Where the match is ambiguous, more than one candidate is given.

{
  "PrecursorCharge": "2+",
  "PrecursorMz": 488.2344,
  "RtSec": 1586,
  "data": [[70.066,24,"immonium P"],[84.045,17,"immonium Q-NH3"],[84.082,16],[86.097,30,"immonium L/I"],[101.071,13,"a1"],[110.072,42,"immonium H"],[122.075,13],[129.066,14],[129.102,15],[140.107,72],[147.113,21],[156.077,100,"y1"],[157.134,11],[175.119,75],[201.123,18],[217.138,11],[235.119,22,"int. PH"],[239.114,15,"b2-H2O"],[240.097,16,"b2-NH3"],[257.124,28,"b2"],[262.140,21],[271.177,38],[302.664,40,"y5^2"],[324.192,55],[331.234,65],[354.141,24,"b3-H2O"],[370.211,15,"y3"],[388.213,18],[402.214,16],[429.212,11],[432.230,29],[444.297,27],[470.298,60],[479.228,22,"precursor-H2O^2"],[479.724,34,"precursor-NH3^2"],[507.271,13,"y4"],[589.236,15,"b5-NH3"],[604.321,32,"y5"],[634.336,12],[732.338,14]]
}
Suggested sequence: QQDPHLTH
Match confidence: 99%
Other candidates: n/a
Elemental formula: C41H62N14O14 | Mass error: -2.8 ppm | Bonds covered: 5 of 7 | Protein match: Leukocyte receptor cluster member 1 (LENG1, Q96BZ8) | Position in protein: 257-264 | Organism: Homo sapiens | Residues the ladder does not order: L6-T7

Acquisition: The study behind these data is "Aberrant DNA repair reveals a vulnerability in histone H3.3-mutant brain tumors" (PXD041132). The biological material was derived from Homo sapiens. Total extracts run on SDS-PAGE; histone and SNAP-H3.3 bands excised, propionylated, trypsin digested, C8 StageTip cleaned; C18 nanoLC 50-min gradient, Q Exactive HF DDA top10. Sample conditions: strain: U2OS; material: cells (histone gel bands from total extract). The protein sample was treated with trypsin for digestion. Which instrument and fragmentation? Q Exactive HF and HCD.